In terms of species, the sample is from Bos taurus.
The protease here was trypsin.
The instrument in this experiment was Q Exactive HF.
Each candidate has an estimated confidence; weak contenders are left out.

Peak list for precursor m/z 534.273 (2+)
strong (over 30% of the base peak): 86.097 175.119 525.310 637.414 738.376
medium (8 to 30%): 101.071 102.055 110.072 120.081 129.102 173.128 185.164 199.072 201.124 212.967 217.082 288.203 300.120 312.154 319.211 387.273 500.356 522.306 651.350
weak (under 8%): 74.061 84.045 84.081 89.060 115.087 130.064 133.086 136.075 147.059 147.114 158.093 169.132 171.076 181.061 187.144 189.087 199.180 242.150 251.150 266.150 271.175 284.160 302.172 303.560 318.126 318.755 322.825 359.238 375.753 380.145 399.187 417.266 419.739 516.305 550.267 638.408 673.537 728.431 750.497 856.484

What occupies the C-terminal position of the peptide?
Arginine, symbol R.

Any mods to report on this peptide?
Yes, the peptide is modified: acetylation on the N-terminus.

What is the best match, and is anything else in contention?
(ac)-SSLSEYALR, probability 0.99

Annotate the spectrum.
86.097 immonium L/I | 738.376 y6 | 175.119 y1 | 522.306 y4 | 173.128 internal-SL-CO | 199.072 b2-H2O | 651.350 y5 | 102.055 a1 | 217.082 b2 | 288.203 y2 | 312.154 b3-H2O | 201.124 internal-SL | 84.045 immonium E-H2O | 136.075 immonium Y | 158.093 y1-NH3 | 189.087 a2 | 399.187 b4-H2O | 359.238 y3 | 302.172 a3 | 271.175 y2-NH3 | 380.145 internal-SEY

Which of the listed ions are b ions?
b2.

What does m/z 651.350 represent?
Peak m/z 651.350 -> y5: the last 5 residues (EYALR), charge 1+.

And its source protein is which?
Small ribosomal subunit protein mS33 (MRPS33, P82926), residues 2 to 10.